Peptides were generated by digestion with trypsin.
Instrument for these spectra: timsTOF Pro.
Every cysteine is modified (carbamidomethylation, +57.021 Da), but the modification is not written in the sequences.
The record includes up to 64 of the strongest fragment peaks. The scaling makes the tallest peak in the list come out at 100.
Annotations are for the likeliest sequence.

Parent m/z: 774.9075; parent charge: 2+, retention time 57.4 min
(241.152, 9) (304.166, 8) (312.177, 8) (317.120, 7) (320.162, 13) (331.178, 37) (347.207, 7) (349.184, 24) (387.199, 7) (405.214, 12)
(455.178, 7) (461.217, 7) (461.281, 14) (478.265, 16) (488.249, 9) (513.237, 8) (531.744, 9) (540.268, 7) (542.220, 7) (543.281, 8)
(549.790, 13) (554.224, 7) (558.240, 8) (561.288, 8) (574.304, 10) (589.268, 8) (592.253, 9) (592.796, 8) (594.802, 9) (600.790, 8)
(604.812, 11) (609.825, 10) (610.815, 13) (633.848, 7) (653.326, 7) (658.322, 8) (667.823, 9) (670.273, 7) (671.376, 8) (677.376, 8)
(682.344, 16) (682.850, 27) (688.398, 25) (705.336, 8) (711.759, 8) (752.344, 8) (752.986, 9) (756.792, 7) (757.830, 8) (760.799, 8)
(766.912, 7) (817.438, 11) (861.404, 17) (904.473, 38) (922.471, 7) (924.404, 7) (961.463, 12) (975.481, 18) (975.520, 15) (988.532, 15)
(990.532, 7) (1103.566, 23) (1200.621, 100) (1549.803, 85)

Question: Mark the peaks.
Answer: y3 +ATR at 347.207, y6 +ILD at 688.398, y7 +E at 817.438, y8 +S at 904.473, y9 +A at 975.520, y10 +Q at 1103.566, y11 +P at 1200.621, y12++ +Y at 682.344, b3 +GKY at 349.184, b5 +PQ at 574.304, b8 +ASE at 861.404, y6-NH3 at 671.376, y10-H2O++ at 543.281, b3-H2O at 331.178, b11-H2O++ at 592.796, y12++ iso1 at 682.850

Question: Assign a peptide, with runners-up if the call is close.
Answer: GKYPQASEILDATR (confidence 99%)

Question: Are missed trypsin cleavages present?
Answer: 1, located after K2.